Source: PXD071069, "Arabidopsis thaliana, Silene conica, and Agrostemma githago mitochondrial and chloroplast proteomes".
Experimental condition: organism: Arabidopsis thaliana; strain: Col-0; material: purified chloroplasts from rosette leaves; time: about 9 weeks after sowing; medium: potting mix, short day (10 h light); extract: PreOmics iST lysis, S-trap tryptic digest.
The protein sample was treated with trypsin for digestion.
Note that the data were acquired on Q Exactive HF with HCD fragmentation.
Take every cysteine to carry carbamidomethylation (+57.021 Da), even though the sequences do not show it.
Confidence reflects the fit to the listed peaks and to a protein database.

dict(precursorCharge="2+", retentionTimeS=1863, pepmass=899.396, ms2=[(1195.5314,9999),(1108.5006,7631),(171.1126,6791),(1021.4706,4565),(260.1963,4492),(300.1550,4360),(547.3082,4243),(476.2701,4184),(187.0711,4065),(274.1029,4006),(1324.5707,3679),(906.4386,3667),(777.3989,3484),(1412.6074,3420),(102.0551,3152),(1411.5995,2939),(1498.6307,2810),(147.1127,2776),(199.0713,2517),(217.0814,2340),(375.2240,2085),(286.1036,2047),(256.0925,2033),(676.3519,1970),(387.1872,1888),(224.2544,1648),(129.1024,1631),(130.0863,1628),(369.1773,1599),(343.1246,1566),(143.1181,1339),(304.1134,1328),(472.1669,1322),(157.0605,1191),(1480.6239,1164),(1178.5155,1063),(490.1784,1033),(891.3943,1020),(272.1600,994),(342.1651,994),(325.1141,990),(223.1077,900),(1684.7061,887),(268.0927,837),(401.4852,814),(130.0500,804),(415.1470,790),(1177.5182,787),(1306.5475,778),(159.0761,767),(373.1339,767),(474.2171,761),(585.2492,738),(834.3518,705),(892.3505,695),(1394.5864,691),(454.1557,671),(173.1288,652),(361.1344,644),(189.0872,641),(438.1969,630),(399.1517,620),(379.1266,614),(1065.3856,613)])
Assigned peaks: 147.1127 y1 +K; 260.1963 y2 +L; 375.2240 y3 +D; 476.2701 y4 +T; 547.3082 y5 +A; 676.3519 y6 +E; 777.3989 y7 +T; 906.4386 y8 +E; 1021.4706 y9 +D; 1108.5006 y10 +S; 1195.5314 y11 +S; 1324.5707 y12 +E; 1411.5995 y13 +S; 1498.6307 y14 +S; 1684.7061 y16 +GE; 171.1126 b2 +IG; 300.1550 b3 +E; 387.1872 b4 +S; 474.2171 b5 +S; 892.3505 b9; 129.1024 y1-H2O; 130.0863 y1-NH3; 1177.5182 y11-H2O; 1178.5155 y11-NH3; 1394.5864 y13-NH3; 1480.6239 y14-H2O; 369.1773 b4-H2O; 585.2492 b6-H2O; 143.1181 a2; 272.1600 a3; 159.0761 internal GE-CO; 187.0711 internal GE; 189.0872 internal ES-CO; 199.0713 internal ES-H2O; 217.0814 internal ES; 256.0925 internal GES-H2O; 274.1029 internal GES; 286.1036 internal ESS-H2O; 304.1134 internal ESS; 361.1344 internal GESS; 102.0551 E immonium; 1412.6074 y13 iso1
First choice: IGESSESSDETEATDLK, 99%
Chemical formula: C71H116N18O36
Cleavages seen: 16 of 16
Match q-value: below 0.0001
Order taken from the database: none